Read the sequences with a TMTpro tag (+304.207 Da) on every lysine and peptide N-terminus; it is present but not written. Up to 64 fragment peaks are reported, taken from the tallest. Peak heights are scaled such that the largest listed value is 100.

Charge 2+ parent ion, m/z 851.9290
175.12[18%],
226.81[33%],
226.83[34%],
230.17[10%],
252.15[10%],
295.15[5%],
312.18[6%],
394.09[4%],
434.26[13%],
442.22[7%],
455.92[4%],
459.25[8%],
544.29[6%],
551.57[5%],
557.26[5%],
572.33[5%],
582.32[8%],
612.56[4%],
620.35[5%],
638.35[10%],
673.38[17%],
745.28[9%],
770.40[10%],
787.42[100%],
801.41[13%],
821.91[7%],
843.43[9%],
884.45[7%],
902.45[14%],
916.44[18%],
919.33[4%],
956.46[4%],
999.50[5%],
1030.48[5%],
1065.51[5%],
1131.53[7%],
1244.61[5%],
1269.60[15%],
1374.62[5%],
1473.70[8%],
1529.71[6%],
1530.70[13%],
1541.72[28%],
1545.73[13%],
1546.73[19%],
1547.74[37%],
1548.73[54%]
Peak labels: y1 +R 175.12; y2 +H 312.18; y3 +F 459.25; y4 +I 572.33; y5 +T 673.38; y6 +N 787.42; y7 +N(deam) 902.45; y8 +Y 1065.51; y10 +GF 1269.60; b1 +E 434.26; b3 +GF 638.35; b4 +Y 801.41; b5 +N(deam) 916.44; b6 +N 1030.48; b7 +T 1131.53; b8 +I 1244.61; y2-NH3 295.15; y3-NH3 442.22; y6-NH3 770.40; y7-H2O 884.45
Putative IDs:
* EGFYN(deam)NTIFHR [firm]
Mods: deamidation on N5
Elemental formula: C72[13C]7H112N18[15N]2O22
Calculated mass: 1701.8436 Da
Share of listed intensity explained: 46%
Bond coverage: 9 of 10
Neutral mass: 1701.843 Da

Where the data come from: Protein cleavage by trypsin. Instrument for these spectra: Orbitrap Fusion Lumos.